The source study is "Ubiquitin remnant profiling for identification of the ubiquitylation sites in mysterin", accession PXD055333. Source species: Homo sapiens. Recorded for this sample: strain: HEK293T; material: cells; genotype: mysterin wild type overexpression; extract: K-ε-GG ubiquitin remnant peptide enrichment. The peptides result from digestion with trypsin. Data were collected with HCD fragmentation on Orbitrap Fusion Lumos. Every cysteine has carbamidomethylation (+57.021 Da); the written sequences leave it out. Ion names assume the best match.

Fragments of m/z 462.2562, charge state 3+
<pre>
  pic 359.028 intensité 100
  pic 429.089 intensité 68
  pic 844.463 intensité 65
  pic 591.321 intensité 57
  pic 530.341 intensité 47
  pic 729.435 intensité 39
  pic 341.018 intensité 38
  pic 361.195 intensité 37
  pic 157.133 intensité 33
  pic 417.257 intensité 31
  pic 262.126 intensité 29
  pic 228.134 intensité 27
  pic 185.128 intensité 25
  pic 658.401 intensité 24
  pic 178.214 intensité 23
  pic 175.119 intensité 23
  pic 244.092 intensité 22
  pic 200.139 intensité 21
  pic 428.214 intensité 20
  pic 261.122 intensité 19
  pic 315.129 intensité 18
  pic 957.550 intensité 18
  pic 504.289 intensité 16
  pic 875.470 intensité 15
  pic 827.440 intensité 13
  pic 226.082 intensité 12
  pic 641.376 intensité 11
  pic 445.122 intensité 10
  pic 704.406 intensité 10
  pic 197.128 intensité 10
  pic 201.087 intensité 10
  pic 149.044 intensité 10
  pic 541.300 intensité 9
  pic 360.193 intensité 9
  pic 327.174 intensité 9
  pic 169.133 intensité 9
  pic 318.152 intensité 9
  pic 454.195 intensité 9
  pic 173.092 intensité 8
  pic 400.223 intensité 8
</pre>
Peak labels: 175.119 is y1 +R, 417.257 is y2 +K(gg), 530.341 is y3 +L, 658.401 is y4 +Q, 729.435 is y5 +A, 844.463 is y6 +D, 957.550 is y7 +I, 185.128 is b2 +LA, 428.214 is b4 +EN, 541.300 is b5 +I, 641.376 is y4-NH3, 827.440 is y6-NH3, 157.133 is a2, 315.129 is internal AEN
Best candidate: LAENIDAQLK(gg)R 0.99
Molecular formula: C58H101N19O20; Mass error: -0.2 ppm; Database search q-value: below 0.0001; Protein: Nuclear pore glycoprotein p62 (NUP62, P37198); Taxon: Homo sapiens; Precursor neutral mass: 1383.747 Da; Residues the ladder does not order: L1-A2, E3-N4